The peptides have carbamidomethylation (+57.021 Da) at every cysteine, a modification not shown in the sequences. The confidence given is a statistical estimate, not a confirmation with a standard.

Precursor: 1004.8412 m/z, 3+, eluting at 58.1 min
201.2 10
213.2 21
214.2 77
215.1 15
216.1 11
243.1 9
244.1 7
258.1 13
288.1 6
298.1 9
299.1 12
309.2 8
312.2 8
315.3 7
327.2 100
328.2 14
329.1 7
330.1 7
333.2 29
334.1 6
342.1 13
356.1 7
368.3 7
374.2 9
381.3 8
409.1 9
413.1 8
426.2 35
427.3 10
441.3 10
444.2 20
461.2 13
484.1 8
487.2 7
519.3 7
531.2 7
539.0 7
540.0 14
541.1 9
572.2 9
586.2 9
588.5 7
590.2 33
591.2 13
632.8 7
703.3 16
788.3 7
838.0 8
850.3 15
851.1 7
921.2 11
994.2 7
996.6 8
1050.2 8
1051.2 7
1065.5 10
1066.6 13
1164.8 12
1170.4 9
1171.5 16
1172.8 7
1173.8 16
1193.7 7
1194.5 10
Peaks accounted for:
333.2  y2 +WK
461.2  y3 +Q
590.2  y4 +E
703.3  y5 +I
850.3  y6 +F
1065.5  y8 +SQ
214.2  b2 +NV
327.2  b3 +I
426.2  b4 +V
444.2  y3-NH3
572.2  y4-H2O
309.2  b3-H2O
409.1  b4-NH3
299.1  a3
427.3  b4 isotope
591.2  y4 isotope
851.1  y6 isotope
Likeliest peptide: NVIVLEEDITHLNEAEQSQFIEQWK (confident, 99%)
Chemical formula: C134H206N34O45
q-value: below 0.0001
Precursor neutral mass: 3011.502 Da
Residues the ladder does not order: N1-V2, L5-Q17, S18-Q19, W24-K25

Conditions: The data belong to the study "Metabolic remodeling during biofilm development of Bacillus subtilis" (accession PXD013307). Source organism: Bacillus subtilis subsp. subtilis NCIB 3610 = ATCC 6051 = DSM 10. The sample: strain: NCIB 3610; material: pellicle biofilm cells; time: 32 h. Peptides were generated by digestion with trypsin. Note that fragmentation was by HCD. The fragment scans are low resolution (about ±0.5 m/z).